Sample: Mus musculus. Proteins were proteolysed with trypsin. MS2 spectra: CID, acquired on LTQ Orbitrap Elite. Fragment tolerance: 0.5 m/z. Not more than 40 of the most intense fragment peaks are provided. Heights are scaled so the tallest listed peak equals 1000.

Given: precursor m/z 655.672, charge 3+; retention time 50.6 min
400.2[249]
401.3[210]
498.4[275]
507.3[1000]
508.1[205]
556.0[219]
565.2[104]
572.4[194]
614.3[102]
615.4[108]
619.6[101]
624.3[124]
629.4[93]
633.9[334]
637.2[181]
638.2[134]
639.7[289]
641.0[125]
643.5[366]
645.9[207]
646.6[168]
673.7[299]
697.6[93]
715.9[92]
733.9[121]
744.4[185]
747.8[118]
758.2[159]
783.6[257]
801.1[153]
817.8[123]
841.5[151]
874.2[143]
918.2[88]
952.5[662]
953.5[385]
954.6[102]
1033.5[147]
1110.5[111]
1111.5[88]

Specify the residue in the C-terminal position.
R (arginine).

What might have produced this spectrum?
1. FAIYRWDPDKTGDKPR (confidence 99%)

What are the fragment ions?
y3 = 400.2 | y9-H2O^2+ or y4-NH3 = 498.4 | y9^2+ = 507.3 | y5 = 572.4 | b11^2+ = 697.6 | b13^2+ = 783.6 | y13^2+ = 817.8 | y14^2+ = 874.2 | b7 = 952.5 | b7 isotope = 953.5

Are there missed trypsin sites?
2, namely after R5 and K10.

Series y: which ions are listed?
y3, y5, y9, y13 and y14.